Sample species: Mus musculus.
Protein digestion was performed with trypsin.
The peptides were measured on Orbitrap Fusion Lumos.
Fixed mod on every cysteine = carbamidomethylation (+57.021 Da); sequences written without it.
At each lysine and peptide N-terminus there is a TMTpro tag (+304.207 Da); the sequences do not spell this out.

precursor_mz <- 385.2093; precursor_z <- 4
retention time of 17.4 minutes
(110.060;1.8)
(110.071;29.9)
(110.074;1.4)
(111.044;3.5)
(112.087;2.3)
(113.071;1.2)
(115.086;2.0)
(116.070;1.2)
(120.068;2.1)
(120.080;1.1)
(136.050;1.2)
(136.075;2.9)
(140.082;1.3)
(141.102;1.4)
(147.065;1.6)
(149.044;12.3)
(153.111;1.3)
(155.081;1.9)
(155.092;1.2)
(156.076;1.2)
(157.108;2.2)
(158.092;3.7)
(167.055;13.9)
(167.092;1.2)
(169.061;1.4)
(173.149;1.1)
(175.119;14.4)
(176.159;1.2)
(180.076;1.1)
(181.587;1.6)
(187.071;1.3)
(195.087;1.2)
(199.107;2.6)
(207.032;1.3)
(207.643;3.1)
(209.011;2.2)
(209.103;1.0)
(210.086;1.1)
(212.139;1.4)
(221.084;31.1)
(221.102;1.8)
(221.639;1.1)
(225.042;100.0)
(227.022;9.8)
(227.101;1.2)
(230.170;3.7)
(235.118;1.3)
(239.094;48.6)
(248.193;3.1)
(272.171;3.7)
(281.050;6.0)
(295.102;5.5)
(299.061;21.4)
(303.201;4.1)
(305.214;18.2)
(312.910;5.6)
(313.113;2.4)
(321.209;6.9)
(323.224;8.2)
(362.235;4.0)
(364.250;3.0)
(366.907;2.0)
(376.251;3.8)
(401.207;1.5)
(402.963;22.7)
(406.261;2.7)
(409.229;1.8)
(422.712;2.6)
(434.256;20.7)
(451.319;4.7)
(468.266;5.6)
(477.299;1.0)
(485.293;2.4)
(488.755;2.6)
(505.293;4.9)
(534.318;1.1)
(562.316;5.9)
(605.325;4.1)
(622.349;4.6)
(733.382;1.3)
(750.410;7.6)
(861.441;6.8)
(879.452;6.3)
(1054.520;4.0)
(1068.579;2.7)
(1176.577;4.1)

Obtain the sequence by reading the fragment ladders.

The precursor has m/z 385.2093 and charge 4+, which gives a neutral mass of 1536.808 Da.

y series, reading in from the C-terminus, initial value water plus a proton (19.018):
y1 175.119: +156.101 = R
y2 272.171: +97.052 = P
y4 485.293: +213.122 = a gap that fits G + R, or N + V (order open)
y5 622.349: +137.056 = H
y(n) 750.410: +128.061 = a gap that fits Q, or A + G (order open)
y(n) 879.452: +129.042 = E
Going from the last y ion to the whole peptide (MH+): 658.36 = an unresolved gap

The b ions, taken from the N-terminus, build up from a proton (1.007):
b1 434.256: +433.249 = E with the terminal +304.21
b2 505.293: +71.037 = A
b3 562.316: +57.023 = G

Given the precursor mass, the b ion at 562.316 and the y ion at 879.452 break bonds that are 97.05 apart: P

Partial sequence: EAGPE[128.061]H[213.122]PR.

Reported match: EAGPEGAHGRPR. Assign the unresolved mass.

GA accounts for the 128.061 gap (calc. 128.059).
GR accounts for the 213.122 gap (calc. 213.123).
Calculated mass 1536.808 Da; observed 1536.808 Da.

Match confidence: 0.99
Ions assigned: 175.119 (y(1)) | 272.171 (y(2)) | 485.293 (y(4)) | 622.349 (y(5)) | 750.410 (y(7)) | 879.452 (y(8)) | 488.755 (y(9)^2) | 434.256 (b(1)) | 505.293 (b(2)) | 562.316 (b(3)) | 157.108 (y(1)-18) | 158.092 (y(1)-17) | 468.266 (y(4)-17) | 605.325 (y(5)-17) | 733.382 (y(7)-17) | 861.441 (y(8)-18) | 406.261 (a(1)) | 477.299 (a(2)) | 534.318 (a(3)) | 110.071 (Imm-H) | 112.087 (Imm-R-17) | 305.214 (cleaved tag)